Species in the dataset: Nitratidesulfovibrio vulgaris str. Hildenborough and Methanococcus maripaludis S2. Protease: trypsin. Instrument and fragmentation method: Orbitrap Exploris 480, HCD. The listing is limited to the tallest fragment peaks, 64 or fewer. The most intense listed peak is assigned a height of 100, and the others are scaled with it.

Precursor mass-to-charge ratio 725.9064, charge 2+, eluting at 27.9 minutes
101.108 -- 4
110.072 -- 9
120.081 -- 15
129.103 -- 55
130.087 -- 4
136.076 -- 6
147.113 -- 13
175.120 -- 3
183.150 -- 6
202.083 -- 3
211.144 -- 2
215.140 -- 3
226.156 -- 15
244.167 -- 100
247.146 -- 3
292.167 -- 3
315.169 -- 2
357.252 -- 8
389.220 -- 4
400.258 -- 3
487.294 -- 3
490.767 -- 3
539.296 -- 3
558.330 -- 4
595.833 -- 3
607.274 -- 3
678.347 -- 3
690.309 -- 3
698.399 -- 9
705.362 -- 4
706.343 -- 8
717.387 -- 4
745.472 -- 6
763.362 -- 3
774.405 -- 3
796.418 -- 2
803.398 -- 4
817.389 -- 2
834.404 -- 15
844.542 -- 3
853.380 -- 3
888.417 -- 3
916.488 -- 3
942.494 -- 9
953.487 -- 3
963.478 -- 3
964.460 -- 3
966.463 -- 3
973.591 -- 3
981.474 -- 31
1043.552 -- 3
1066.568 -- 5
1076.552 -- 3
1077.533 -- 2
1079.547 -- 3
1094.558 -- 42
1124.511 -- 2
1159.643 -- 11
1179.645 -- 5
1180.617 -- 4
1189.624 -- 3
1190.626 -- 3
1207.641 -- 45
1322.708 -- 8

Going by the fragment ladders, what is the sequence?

At charge 2+, a precursor m/z of 725.9064 gives a neutral mass of 1449.798 Da.

y series, C-terminal residue first, counted from water plus a proton (19.018):
y1 147.113: +128.095 = K
y2 244.167: +97.054 = P
y3 357.252: +113.085 = L/I
y(n) 745.472: +388.220 = an unresolved gap
y(n) 1159.643: +414.171 = an unresolved gap
y(n) 1322.708: +163.065 = Y
Delta (MH+ - last y): 128.10 = K

The b ladder begins at 1.007 (a proton) and is read from the N-terminus:
b2 292.167: +291.160 = a gap that fits K + Y (order open)
b(n) 607.274: +315.107 = a gap that fits E + W (order open)
b(n) 706.343: +99.069 = V
b(n) 763.362: +57.019 = G
b(n) 834.404: +71.042 = A
b(n) 981.474: +147.070 = F
b(n) 1094.558: +113.084 = L/I
b(n) 1207.641: +113.083 = L/I
The gap from the last b ion to the whole peptide (MH+, less water) is 225.15, which corresponds to a gap that fits K + P (order open)

What the steps support is KY[315.107 Da]VGAFLLPK; they leave the rest open. L = Leu or Ile.

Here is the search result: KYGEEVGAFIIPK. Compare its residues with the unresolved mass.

The gap of 315.107 is GEE, calculated 315.107.
Whole peptide: calculated 1449.787 Da, measured 1449.798.

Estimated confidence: secure
Fragment ions: 147.113 [y1], 244.167 [y2], 357.252 [y3], 745.472 [y7], 487.294 [y9 2+], 1159.643 [y11], 1322.708 [y12], 292.167 [b2], 607.274 [b5], 706.343 [b6], 763.362 [b7], 834.404 [b8], 981.474 [b9], 1094.558 [b10], 1207.641 [b11], 129.103 [y1-H2O], 130.087 [y1-NH3], 226.156 [y2-H2O], 1076.552 [b10-H2O], 1077.533 [b10-NH3], 1189.624 [b11-H2O], 1190.626 [b11-NH3], 101.108 [a1], 678.347 [a6], 1066.568 [a10], 1179.645 [a11], 717.387 [precursor-NH3 2+], 183.150 [int IP-CO], 211.144 [int IP], 389.220 [int GAFI], 120.081 [imm(F)], 136.076 [imm(Y)]